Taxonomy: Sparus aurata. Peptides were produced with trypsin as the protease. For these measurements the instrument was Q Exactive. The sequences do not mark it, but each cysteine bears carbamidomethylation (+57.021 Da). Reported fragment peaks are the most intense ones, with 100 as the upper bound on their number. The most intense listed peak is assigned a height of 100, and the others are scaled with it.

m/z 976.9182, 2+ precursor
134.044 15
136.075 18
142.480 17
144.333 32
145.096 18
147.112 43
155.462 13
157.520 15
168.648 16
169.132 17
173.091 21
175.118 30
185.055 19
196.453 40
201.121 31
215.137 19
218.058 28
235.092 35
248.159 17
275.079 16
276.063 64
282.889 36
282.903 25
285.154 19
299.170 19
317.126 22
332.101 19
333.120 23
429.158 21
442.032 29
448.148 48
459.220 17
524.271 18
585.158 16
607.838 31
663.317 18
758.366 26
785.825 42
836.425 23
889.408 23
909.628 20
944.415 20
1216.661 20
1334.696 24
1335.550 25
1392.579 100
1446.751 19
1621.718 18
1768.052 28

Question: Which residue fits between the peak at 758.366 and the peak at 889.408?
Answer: The interval measures 131.042 and matches methionine (M), residue mass 131.040.

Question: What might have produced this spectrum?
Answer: TACDIGGCTGAMAYEFTK
How sure: strong

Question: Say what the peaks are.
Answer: y1 +K = 147.112 | y2 +T = 248.159 | y4 +EF = 524.271 | y6 +AY = 758.366 | y7 +M = 889.408 | y12 = 1335.550 | y13 +G = 1392.579 | b2 +TA = 173.091 | b3 +C = 333.120 | b4 +D = 448.148 | a2 = 145.096 | GGC internal = 275.079 | imm Y = 136.075

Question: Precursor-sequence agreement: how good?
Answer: Theoretical m/z 976.9130; mass error +5.3 ppm.

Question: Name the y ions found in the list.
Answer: y1, y2, y4, y6, y7, y12 and y13.